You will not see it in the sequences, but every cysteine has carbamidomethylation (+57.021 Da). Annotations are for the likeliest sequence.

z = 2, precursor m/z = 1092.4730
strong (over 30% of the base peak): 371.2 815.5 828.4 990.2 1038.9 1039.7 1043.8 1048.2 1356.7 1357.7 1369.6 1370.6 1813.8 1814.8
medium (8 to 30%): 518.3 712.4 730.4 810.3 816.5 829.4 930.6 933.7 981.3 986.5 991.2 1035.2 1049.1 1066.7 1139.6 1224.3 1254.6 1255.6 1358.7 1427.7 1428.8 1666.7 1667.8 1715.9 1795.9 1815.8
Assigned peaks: 371.2 -> y4; 518.3 -> y5; 815.5 -> y8; 930.6 -> y9; 1356.7 -> y13; 1427.7 -> y14; 828.4 -> b8; 1139.6 -> b11; 1254.6 -> b12; 1369.6 -> b13; 1666.7 -> b16; 1813.8 -> b17; 1048.2 -> b20++; 730.4 -> b8-H3PO4; 810.3 -> b8-H2O; 1715.9 -> b17-H3PO4; 1043.8 -> parent-H3PO4++; 816.5 -> y8 isotope; 829.4 -> b8 isotope; 1255.6 -> b12 isotope; 1357.7 -> y13 isotope; 1370.6 -> b13 isotope; 1428.8 -> y14 isotope; 1667.8 -> b16 isotope; 1814.8 -> b17 isotope
Possible peptides:
- TDKSS(ph)ASAPDVDDPEAFPALA, 35%
- TDKS(ph)SASAPDVDDPEAFPALA, 35%
- TDKSSAS(ph)APDVDDPEAFPALA, 10%
The doubt is over which residue is modified.
Observed mass: 2182.931 Da

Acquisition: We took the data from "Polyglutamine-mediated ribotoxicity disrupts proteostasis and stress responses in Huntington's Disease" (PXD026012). Species listed for the study: Homo sapiens and Mus musculus. The sample: method: CID, ion trap MS/MS peak list (MaxQuant). Cleavage enzyme: trypsin. Fragments were measured at unit resolution, so match them within 0.5 m/z.